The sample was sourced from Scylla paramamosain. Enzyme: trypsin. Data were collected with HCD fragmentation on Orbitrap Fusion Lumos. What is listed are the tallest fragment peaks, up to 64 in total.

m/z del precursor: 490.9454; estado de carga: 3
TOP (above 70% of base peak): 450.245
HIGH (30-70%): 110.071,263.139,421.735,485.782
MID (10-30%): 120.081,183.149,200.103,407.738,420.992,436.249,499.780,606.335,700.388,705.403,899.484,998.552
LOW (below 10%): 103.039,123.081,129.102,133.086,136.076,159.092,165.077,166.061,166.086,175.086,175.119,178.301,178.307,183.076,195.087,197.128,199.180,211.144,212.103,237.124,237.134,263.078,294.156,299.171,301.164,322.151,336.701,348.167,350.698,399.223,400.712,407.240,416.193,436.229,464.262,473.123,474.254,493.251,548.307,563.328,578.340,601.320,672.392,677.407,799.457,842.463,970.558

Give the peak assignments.
166.086: y1 +F
263.139: y2 +P
200.103: b2 +AQ
299.171: b3 +V
436.229: b4 +H
493.251: b5 +G
606.335: b6 +I
705.403: b7 +V
842.463: b8 +H
421.735: b8^2
899.484: b9 +G
450.245: b9^2
998.552: b10 +V
499.780: b10^2
548.307: b11^2 +P
183.076: b2-17
578.340: a6
677.407: a7
970.558: a10
183.149: internal-PL-28
195.087: internal-HG
197.128: internal-VP
211.144: internal-PL
237.134: internal-VH
294.156: internal-VHG
407.240: internal-VHGI
110.071: imm H
120.081: imm F

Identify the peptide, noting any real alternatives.
AQVHGIVHGVPLPF
Match confidence: 99%
Runners-up: none close

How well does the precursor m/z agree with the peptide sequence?
m/z calculated: 490.9454. Resulting error: 0.0 ppm.

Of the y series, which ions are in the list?
y1 and y2.